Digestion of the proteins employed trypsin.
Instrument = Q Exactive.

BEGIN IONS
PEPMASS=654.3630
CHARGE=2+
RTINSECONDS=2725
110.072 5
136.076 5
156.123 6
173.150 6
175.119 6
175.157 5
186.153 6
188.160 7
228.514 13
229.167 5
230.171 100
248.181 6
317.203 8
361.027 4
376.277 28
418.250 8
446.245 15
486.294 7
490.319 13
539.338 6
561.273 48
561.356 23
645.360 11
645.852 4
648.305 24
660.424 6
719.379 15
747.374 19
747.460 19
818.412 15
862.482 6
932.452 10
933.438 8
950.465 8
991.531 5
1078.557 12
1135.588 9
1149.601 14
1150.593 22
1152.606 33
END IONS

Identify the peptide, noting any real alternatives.
(+229.16)-SEDSVANK(+229.16)
Reliability: 99%

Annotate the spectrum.
  376.277 y1
  490.319 y2
  561.356 y3
  660.424 y4
  747.460 y5
  862.482 y6
  991.531 y7
  317.203 b1
  446.245 b2
  561.273 b3
  648.305 b4
  747.374 b5
  818.412 b6
  932.452 b7
  418.250 a2
  719.379 a5
  645.360 parent-H2O(2+)
  645.852 parent-NH3(2+)
  230.171 whole tag

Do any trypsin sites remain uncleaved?
None were missed.

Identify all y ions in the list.
y1, y2, y3, y4, y5, y6 and y7.

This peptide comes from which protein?
Ribosome biogenesis protein MAK21 (MAK21, Q12176), residues 482 to 489.